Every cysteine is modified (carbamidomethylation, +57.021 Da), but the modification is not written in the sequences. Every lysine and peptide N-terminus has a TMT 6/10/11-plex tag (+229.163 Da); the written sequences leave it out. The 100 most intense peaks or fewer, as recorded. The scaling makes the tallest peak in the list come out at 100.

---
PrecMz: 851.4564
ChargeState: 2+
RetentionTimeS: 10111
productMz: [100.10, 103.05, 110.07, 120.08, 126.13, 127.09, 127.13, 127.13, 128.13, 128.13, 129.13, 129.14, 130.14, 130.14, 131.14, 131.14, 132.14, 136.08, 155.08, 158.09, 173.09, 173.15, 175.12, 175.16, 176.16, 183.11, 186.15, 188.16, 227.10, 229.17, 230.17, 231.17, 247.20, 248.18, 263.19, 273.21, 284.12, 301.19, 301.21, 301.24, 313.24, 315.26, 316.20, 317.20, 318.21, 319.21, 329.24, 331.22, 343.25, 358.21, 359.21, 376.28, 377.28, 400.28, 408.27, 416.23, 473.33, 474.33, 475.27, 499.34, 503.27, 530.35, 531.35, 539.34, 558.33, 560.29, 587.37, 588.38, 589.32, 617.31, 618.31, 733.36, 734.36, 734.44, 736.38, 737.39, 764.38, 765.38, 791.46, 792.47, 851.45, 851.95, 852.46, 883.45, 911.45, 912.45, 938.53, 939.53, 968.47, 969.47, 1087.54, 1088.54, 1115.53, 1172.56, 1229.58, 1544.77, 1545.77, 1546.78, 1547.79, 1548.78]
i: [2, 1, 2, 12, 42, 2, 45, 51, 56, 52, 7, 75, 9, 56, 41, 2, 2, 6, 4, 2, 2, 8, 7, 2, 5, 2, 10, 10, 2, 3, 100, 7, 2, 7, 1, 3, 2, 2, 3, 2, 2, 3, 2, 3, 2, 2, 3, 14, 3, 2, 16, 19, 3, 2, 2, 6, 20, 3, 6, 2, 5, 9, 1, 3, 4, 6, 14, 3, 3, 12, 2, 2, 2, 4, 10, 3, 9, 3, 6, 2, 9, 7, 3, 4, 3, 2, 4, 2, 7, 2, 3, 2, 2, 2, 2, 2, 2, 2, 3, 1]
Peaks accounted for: y_1 +K 376.28, y_2 +P 473.33, y_3 +G 530.35, y_4 +G 587.37, y_5 +F 734.44, y_6 +G 791.46, y_7 +F 938.53, b_1 +E 359.21, b_2 +G 416.23, b_3 +S 503.27, b_4 +G 560.29, b_5 +G 617.31, b_6 +F 764.38, b_7 +F 911.45, b_8 +G 968.47, b_9 +F 1115.53, b_10 +G 1172.56, b_11 +G 1229.58, a_1 331.22, a_3 475.27, a_5 589.32, a_6 736.38, a_7 883.45, a_9 1087.54, parent^2 851.45, immonium F 120.08, whole tag 230.17, tag reporter 126.13, tag reporter 127.13, tag reporter 127.13, tag reporter 128.13, tag reporter 128.13, tag reporter 129.13, tag reporter 129.14, tag reporter 130.14, tag reporter 130.14, tag reporter 131.14, tag reporter 131.14, tag reporter iso1 132.14, whole tag iso1 231.17, y_1 iso1 377.28, y_2 iso1 474.33, y_3 iso1 531.35, y_4 iso1 588.38, b_5 iso1 618.31, a_6 iso1 737.39, b_6 iso1 765.38, y_6 iso1 792.47, parent^2 iso1 851.95, parent^2 iso2 852.46, b_7 iso1 912.45, y_7 iso1 939.53, b_8 iso1 969.47, a_9 iso1 1088.54
Potential peptides:
1. EGSGGFFGFGGPK (near certain, 99%)
Modified residues: only the fixed ones | Formula: C74[13C]8H118N16[15N]2O21 | Precursor mass error: +3.2 ppm | Explained intensity: 85% | Bonds covered: 12 of 12 | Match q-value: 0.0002

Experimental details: Organism(s): Emiliania huxleyi. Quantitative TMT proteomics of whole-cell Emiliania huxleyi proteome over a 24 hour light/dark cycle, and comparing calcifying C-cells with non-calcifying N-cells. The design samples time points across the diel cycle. Proteins were digested with trypsin. Fragmentation by HCD; spectra measured on Q Exactive HF.